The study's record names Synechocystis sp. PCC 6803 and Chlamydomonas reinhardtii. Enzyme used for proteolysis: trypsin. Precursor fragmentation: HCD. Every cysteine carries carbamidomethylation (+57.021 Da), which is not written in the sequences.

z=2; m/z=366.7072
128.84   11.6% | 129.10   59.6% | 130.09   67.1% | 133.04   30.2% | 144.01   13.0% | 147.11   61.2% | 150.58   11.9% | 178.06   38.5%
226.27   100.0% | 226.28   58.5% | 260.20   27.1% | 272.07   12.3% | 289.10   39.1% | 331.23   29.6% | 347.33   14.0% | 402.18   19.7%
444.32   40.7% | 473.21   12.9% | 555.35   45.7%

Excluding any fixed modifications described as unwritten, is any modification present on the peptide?
No reportable modification.

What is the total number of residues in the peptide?
Its length is 7 residues.

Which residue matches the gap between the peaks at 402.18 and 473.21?
Delta = 71.03; match: alanine (A) (residue mass 71.04).

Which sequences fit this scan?
1. CAGLALK | 0.90

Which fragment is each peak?
y(1)-NH3 130.09; y(1) 147.11; y(1)-H2O 129.10; y(6)-NH3 555.35; y(4) 444.32; b(3) 289.10; a(1) 133.04; y(3) 331.23; y(2) 260.20; b(4) 402.18; b(5) 473.21